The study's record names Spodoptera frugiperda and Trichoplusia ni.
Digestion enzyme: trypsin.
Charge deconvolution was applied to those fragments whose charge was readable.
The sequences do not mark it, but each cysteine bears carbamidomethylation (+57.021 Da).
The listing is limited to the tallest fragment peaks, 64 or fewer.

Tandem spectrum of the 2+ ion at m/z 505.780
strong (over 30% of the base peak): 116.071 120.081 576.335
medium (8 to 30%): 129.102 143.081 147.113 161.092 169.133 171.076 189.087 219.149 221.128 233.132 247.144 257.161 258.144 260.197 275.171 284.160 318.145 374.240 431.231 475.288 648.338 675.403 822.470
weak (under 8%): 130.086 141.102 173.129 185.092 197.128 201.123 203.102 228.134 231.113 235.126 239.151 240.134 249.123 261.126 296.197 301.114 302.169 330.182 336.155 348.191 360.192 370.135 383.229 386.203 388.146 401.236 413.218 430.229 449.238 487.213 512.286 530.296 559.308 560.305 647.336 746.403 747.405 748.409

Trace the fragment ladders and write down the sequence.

Precursor record: m/z 505.780 | charge 2+ | neutral mass 1009.545 Da.

We read the y series from the C-terminus, starting from water plus a proton (19.018):
y1 147.113: +128.095 = K
y2 275.171: +128.058 = Q
y3 374.240: +99.069 = V
y4 475.288: +101.048 = T
y5 576.335: +101.047 = T
y6 675.403: +99.068 = V
y7 822.470: +147.067 = F
Whole peptide (MH+) minus the last y ion: 188.08 = a gap that fits S + T (order open)

The b ladder begins at 1.007 (a proton) and is read from the N-terminus:
b2 189.087: +188.080 = a gap that fits G + M, or S + T (order open)
b3 336.155: +147.068 = F

From these steps alone: [188.080]FVTTVQK.

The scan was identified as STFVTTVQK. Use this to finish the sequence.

188.080 Da is ST, whose residues add up to 188.080.
Total: 1009.544 Da calculated, 1009.545 Da from the precursor.

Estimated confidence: 99%
Identified fragments:
| m/z | ion |
|---|---|
| 120.081 | imm(F) |
| 576.335 | y5 |
| 161.092 | a2 |
| 219.149 | internal-FV-CO |
| 258.144 | y2-NH3 |
| 318.145 | b3-H2O |
| 675.403 | y6 |
| 189.087 | b2 |
| 275.171 | y2 |
| 284.160 | internal-VTT-H2O |
| 147.113 | y1 |
| 822.470 | y7 |
| 257.161 | y2-H2O |
| 129.102 | y1-H2O |
| 374.240 | y3 |
| 475.288 | y4 |
| 171.076 | b2-H2O |
| 247.144 | internal-FV |
| 221.128 | internal-TF-CO |
| 130.086 | y1-NH3 |
| 228.134 | internal-VQ |
| 201.123 | internal-VT |
| 185.092 | internal-TT-H2O |
| 203.102 | internal-TT |
| 302.169 | internal-VTT |
| 330.182 | internal-TFV-H2O |
| 336.155 | b3 |
| 348.191 | internal-TFV |
| 430.229 | internal-TTVQ |
| 249.123 | internal-TF |
| 173.129 | internal-VT-CO |
| 449.238 | internal-TFVT |
| 401.236 | internal-VTTV |
| 231.113 | internal-TF-H2O |
| 559.308 | y5-NH3 |